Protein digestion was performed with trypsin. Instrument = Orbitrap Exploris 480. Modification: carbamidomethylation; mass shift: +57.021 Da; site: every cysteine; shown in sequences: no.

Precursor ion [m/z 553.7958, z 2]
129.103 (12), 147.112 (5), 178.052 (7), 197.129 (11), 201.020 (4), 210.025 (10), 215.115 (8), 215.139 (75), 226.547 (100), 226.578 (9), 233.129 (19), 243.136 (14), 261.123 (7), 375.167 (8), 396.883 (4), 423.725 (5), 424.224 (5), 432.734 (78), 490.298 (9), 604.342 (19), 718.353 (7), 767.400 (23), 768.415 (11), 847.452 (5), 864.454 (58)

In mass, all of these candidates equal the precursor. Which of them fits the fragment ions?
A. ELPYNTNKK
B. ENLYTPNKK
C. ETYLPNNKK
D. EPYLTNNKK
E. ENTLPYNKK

Candidate A.

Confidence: 99%
Fragment annotation: 147.11 is y1, 490.30 is y4, 604.34 is y5, 767.40 is y6, 864.45 is y7, 432.73 is y7++, 243.14 is b2, 718.35 is b6, 129.10 is y1-H2O, 423.73 is y7-H2O++, 424.22 is y7-NH3++, 215.14 is a2, 233.13 is int(PY-CO), 261.12 is int(PY), 375.17 is int(PYN)